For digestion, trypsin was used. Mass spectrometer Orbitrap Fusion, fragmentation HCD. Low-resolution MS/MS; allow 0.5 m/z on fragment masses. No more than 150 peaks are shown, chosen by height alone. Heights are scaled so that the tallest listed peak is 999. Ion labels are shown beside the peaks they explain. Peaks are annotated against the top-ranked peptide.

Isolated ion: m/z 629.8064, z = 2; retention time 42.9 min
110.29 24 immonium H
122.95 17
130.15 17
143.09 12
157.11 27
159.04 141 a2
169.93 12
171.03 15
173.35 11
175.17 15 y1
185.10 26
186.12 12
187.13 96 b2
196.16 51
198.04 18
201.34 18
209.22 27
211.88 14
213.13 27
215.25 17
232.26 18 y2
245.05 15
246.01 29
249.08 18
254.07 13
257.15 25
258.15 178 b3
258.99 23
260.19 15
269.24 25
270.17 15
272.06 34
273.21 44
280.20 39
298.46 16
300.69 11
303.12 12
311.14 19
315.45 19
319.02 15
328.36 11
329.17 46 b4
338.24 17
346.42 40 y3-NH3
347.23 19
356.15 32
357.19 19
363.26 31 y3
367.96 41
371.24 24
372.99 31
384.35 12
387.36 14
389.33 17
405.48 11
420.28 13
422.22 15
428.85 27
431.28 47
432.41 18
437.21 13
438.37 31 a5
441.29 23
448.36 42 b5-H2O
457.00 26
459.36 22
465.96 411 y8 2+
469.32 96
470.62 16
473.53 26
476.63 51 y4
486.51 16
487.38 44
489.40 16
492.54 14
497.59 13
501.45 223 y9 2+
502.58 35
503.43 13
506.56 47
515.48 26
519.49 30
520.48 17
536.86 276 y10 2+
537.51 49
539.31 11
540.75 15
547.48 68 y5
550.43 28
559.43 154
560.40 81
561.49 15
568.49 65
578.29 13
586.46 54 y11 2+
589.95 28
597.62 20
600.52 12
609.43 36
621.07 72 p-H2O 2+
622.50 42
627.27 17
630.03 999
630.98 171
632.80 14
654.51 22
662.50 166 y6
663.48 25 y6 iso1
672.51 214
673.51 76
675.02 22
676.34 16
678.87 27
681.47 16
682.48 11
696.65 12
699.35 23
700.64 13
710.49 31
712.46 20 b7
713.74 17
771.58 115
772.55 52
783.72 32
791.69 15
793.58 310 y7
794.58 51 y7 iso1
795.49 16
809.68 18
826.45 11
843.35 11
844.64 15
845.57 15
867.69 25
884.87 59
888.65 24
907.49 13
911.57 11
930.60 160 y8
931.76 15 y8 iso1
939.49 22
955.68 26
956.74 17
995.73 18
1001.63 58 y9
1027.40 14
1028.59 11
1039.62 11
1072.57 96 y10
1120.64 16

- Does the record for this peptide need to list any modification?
  No, there is none to report.

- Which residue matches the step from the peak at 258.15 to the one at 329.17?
  The match is alanine (A): gap 71.02, residue mass 71.04.

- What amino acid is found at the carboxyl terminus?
  Arginine, symbol R.

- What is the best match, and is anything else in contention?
  1. SVAAHMDALMGR: 0.99

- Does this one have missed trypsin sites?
  None.

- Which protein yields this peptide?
  Histone deacetylase family protein (KEC54_16650, A0AAX3WQU1), residues 298 to 309; the same sequence is also encoded elsewhere (other genes: 2).

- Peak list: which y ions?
  y1, y2, y3, y4, y5, y6, y7, y8, y9, y10 and y11.